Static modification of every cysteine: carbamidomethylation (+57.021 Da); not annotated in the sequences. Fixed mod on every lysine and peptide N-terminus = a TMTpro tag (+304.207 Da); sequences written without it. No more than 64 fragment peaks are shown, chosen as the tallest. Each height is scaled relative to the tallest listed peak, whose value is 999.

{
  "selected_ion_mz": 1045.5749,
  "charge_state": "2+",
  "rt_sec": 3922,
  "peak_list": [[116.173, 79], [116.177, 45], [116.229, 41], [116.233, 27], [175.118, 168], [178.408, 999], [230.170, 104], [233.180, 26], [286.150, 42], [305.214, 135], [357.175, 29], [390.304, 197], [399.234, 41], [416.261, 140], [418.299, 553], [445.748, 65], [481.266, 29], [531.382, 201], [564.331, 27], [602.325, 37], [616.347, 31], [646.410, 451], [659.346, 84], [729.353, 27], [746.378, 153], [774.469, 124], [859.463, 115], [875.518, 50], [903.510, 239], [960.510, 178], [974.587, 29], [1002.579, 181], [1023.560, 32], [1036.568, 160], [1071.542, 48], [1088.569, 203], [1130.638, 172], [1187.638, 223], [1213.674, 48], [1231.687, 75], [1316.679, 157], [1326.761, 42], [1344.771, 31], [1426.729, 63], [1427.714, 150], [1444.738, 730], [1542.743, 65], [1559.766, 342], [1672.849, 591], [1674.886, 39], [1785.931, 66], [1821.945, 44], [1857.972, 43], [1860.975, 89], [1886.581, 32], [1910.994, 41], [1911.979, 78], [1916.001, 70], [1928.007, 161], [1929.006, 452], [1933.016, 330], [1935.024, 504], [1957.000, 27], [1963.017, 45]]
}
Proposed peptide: IIDQEVQTLSGGELQR
How sure: high, 99%
Formula: C83[13C]7H153N23[15N]2O31; Calculated monoisotopic mass: 2089.1340 Da; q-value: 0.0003; From protein: ATP-binding cassette sub-family E member 1 (ABCE1, P61221); Location: 454-469; Taxon: Homo sapiens
Interpreted peaks: y1 at 175.118, y2-NH3 at 286.150, intact tag at 305.214, IDQ internal at 357.175, a1 at 390.304, y3-NH3 at 399.234, y3 at 416.261, b1 at 418.299, b2 at 531.382, y5 at 602.325, b3 at 646.410, y6 at 659.346, y7-NH3 at 729.353, y7 at 746.378, b4 at 774.469, y8 at 859.463, a5 at 875.518, b5 at 903.510, y9 at 960.510, a6 at 974.587, b6 at 1002.579, p-H2O++ at 1036.568, y10-NH3 at 1071.542, y10 at 1088.569, b7 at 1130.638, y11 at 1187.638, b8-H2O at 1213.674, b8 at 1231.687, y12 at 1316.679, b9-H2O at 1326.761, b9 at 1344.771, y13-H2O at 1426.729, y13-NH3 at 1427.714, y13 at 1444.738, y14-NH3 at 1542.743, y14 at 1559.766, y15 at 1672.849, b13 at 1674.886

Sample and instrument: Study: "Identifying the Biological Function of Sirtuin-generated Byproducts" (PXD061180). Sample from Homo sapiens. Conditions of this sample: strain: HCT116; material: cell lysate; extract: soluble fraction after 48-58 °C heat gradient; multiplexed treatments: water control, O-acetyl-ADP-ribose, ADP-ribose, nicotinamide, NAD, AMP (1 mM each). The proteins underwent trypsin digestion. The spectra come from Orbitrap Fusion Lumos, and fragmentation was by HCD.